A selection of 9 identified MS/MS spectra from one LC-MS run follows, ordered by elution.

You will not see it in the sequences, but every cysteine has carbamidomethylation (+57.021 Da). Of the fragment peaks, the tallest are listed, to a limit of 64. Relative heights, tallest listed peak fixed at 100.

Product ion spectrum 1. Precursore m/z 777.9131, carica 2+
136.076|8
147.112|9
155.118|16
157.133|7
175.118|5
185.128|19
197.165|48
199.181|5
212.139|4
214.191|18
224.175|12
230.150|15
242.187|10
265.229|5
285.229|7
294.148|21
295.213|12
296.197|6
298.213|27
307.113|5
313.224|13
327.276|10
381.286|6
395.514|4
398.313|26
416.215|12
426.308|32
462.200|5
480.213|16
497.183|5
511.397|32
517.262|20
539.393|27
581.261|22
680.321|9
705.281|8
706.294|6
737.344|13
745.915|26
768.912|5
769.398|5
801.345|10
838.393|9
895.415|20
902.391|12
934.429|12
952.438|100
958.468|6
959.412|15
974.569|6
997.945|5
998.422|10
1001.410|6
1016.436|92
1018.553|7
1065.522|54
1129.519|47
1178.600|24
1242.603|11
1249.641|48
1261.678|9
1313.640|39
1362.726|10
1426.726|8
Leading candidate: KIALIGGTGYTGEM(ox)K
Match confidence: 99%
Also possible: none
Elemental formula: C68H115N17O22S | Error: -0.4 ppm | Share of listed intensity explained: 85% | Protein match: Phosphoenolpyruvate carboxykinase (ATP) (pckA, A5FK68) | Stretches of unproven order: G9-Y10, G12-E13
Peak assignments:
136.076	immonium Y
147.112	y1
157.133	internal IA-CO
185.128	internal IA
214.191	a2
224.175	b2-H2O
230.150	y2-CH4SO
242.187	b2
285.229	a3
294.148	y2
295.213	b3-H2O
296.197	b3-NH3
298.213	internal IAL
313.224	b3
398.313	a4
416.215	y4-CH4SO
426.308	b4
462.200	y4-H2O
480.213	y4
511.397	a5
517.262	y5-CH4SO
539.393	b5
581.261	y5
680.321	y6-CH4SO
737.344	y7-CH4SO
745.915	p-CH4SO++
768.912	p-H2O++
769.398	p-NH3++
801.345	y7
838.393	y8-CH4SO
895.415	y9-CH4SO
902.391	y8
952.438	y10-CH4SO
959.412	y9
974.569	b10
998.422	y10-H2O
1016.436	y10
1065.522	y11-CH4SO
1129.519	y11
1178.600	y12-CH4SO
1242.603	y12
1249.641	y13-CH4SO
1261.678	b13
1313.640	y13
1362.726	y14-CH4SO
1426.726	y14

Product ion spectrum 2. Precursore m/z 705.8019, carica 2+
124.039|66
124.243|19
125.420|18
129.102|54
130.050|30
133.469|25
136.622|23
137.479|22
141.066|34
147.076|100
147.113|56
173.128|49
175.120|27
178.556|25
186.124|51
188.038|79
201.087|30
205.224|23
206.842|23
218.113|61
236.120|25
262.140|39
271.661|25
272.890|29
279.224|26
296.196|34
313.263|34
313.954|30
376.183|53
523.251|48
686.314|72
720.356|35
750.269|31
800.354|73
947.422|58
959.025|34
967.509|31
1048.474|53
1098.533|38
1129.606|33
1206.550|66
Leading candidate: GM(ox)GTTFNYFNDK
Match confidence: 99%
Also possible: none
Elemental formula: C62H87N15O21S | Error: -2.1 ppm | Share of listed intensity explained: 36% | Protein match: Uncharacterized protein (Fjoh_2059, A5FI83) | Stretches of unproven order: G1-M2, G3-T4
Peak assignments:
129.102	y1-H2O
141.066	b2-CH4SO
147.113	y1
262.140	y2
376.183	y3
523.251	y4
686.314	y5
800.354	y6
947.422	y7
1048.474	y8
1206.550	y10

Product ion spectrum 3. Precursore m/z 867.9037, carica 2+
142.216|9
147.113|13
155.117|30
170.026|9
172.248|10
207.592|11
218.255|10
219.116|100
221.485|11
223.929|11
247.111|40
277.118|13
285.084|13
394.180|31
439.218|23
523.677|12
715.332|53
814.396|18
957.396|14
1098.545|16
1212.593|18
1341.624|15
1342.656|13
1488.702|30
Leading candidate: M(ox)VFENGNLVFEYEK
Match confidence: 99%
Also possible: none
Elemental formula: C79H115N17O25S | Error: -2.4 ppm | Share of listed intensity explained: 71% | Protein match: Uncharacterized protein (Fjoh_0601, A5FMD1) | Stretches of unproven order: M1-V2, G6-L8, F10-E11, Y12-E13
Peak assignments:
147.113	y1
219.116	a2
247.111	b2
277.118	internal FE
394.180	b3
439.218	y3
715.332	y5
814.396	y6
1098.545	y9
1212.593	y10
1341.624	y11
1488.702	y12

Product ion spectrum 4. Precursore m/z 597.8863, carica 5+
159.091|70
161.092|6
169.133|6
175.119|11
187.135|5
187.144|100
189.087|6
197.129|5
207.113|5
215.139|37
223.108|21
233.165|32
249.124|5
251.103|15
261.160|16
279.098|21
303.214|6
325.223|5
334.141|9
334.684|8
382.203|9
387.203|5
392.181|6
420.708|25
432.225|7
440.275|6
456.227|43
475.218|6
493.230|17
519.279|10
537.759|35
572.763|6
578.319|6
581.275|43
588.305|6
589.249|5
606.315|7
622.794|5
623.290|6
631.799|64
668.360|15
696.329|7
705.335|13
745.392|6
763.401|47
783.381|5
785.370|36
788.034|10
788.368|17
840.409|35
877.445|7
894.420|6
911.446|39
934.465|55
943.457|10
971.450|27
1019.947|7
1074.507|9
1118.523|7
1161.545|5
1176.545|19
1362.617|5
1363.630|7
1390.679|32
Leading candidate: TLYDIPVKDTEDWFTSYAGDNNHKR
Match confidence: 99%
Also possible: none
Elemental formula: C133H193N35O44 | Error: +0.4 ppm | Share of listed intensity explained: 67% | Protein match: YD repeat protein (Fjoh_0606, A5FMC0) | Stretches of unproven order: T1-L2, Y3-D4, P6-D12
Peak assignments:
159.091	immonium W
161.092	internal TS-CO
175.119	y1
187.144	a2
189.087	internal TS
197.129	b2-H2O
215.139	b2
223.108	internal SY-CO
249.124	internal FT
251.103	internal SY
279.098	internal YD
303.214	y2
325.223	internal PVK
334.684	y5++
392.181	internal LYD
420.708	y7++
440.275	y3
456.227	y8++
475.218	b4-H2O
493.230	b4
537.759	y9++
572.763	y10-NH3++
578.319	a5
581.275	y10++
588.305	b5-H2O
606.315	b5
622.794	y11-H2O++
623.290	y11-NH3++
631.799	y11++
668.360	y5
696.329	y12-H2O++
705.335	y12++
783.381	y6
840.409	y7
894.420	y8-NH3
911.446	y8
1074.507	y9
1161.545	y10
1390.679	b12

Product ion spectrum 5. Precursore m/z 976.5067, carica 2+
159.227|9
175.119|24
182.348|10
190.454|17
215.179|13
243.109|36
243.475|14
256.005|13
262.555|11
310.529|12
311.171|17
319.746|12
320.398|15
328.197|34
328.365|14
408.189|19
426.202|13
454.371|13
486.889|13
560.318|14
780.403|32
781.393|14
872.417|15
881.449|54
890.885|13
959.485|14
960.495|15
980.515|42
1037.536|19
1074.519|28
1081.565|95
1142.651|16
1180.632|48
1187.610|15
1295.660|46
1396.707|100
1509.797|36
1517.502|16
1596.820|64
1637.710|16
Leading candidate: AGNISLTDVTVTGYNTGIR
Match confidence: 99%
Also possible: none
Elemental formula: C83H138N24O30 | Error: -1.1 ppm | Share of listed intensity explained: 63% | Protein match: Hypothetical lipoprotein (Fjoh_3856, A5FD53) | Stretches of unproven order: A1-N3, G13-Y14, N15-I18
Peak assignments:
175.119	y1
243.109	b3
328.197	y3-NH3
426.202	b5-NH3
560.318	y5
780.403	y7
881.449	y8
980.515	y9
1081.565	y10
1180.632	y11
1295.660	y12
1396.707	y13
1509.797	y14
1596.820	y15

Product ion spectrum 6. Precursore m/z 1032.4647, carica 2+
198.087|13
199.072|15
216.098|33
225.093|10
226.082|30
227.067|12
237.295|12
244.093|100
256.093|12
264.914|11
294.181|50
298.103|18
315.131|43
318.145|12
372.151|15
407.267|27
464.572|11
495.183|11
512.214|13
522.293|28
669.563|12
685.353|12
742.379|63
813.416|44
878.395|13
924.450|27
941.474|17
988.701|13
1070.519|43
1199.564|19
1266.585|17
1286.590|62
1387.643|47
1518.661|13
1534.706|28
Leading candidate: NEAGGTFTSEEQAGYDLFK
Match confidence: 99%
Also possible: none
Elemental formula: C90H130N22O34 | Error: +1.4 ppm | Share of listed intensity explained: 81% | Protein match: Cytochrome-c peroxidase (Fjoh_5007, A5F9V9) | Stretches of unproven order: N1-E2, G5-T6, F18-K19
Peak assignments:
216.098	a2
226.082	b2-H2O
227.067	b2-NH3
244.093	b2
294.181	y2
298.103	b3-NH3
315.131	b3
372.151	b4
407.267	y3
512.214	b6-H2O
522.293	y4
685.353	y5
742.379	y6
813.416	y7
924.450	y8-NH3
941.474	y8
1070.519	y9
1199.564	y10
1286.590	y11
1387.643	y12
1534.706	y13

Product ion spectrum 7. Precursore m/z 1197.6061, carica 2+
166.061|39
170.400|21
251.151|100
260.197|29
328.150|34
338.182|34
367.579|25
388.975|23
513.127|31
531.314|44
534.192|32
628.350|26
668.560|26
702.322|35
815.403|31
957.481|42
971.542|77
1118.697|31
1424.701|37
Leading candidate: IHSSYNLAAMSFTPTEIAAEIK
Match confidence: 90%
Also possible: none
Elemental formula: C107H168N26O34S | Error: +1.6 ppm | Share of listed intensity explained: 59% | Protein match: NAD-dependent epimerase/dehydratase (Fjoh_1200, A5FKP2) | Stretches of unproven order: I1-H2, S4-N6, M10-T13, P14-I17, A18-E20, I21-K22
Peak assignments:
251.151	b2
260.197	y2
328.150	internal PTE
338.182	b3
531.314	y5
702.322	b6
815.403	b7
957.481	b9
971.542	y9

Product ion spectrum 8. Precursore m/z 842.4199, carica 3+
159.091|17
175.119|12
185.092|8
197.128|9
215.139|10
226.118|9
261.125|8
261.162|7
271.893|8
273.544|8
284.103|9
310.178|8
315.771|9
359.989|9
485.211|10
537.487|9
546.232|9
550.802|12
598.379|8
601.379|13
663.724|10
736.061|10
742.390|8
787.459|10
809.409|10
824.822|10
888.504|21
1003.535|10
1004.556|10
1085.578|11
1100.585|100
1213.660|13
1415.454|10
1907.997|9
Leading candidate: WNM(ox)IDSSFITTLPDTWAINKR
Match confidence: 90%
Also possible: none
Elemental formula: C114H173N29O34S | Error: -1.7 ppm | Share of listed intensity explained: 58% | Protein match: Orn/DAP/Arg decarboxylase 2 (Fjoh_2811, A5FG36) | Stretches of unproven order: W1-T11, A17-K20
Peak assignments:
159.091	immonium W
175.119	y1
197.128	internal IT-H2O
215.139	internal IT
261.125	internal M(ox)I
261.162	internal FI
284.103	b2-NH3
550.802	y9++
601.379	y5
787.459	y6
888.504	y7
1003.535	y8
1100.585	y9
1213.660	y10

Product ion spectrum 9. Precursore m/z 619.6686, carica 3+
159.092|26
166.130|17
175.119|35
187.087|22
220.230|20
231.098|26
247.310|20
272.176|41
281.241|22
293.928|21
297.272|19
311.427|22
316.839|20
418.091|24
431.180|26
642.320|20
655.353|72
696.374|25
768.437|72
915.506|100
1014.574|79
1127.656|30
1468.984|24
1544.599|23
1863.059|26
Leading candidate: IWTEEAIVFITELHR
Match confidence: 90%
Also possible: none
Elemental formula: C87H133N21O24 | Error: +0.4 ppm | Share of listed intensity explained: 61% | Protein match: Malate synthase (Fjoh_1738, A5FJ45) | Stretches of unproven order: I1-A6, T11-H14
Peak assignments:
159.092	immonium W
175.119	y1
231.098	internal TE
272.176	a2
431.180	internal TEEA
655.353	y5
768.437	y6
915.506	y7
1014.574	y8
1127.656	y9

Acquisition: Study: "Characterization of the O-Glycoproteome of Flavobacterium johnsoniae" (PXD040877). The sample was sourced from Flavobacterium johnsoniae UW101. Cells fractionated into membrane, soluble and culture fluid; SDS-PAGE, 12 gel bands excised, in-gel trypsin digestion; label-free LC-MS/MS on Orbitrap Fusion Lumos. Sample conditions: strain: UW101; extract: SDS-PAGE gel bands, trypsin digest. Protease: trypsin. The measurements were made on Orbitrap Fusion Lumos.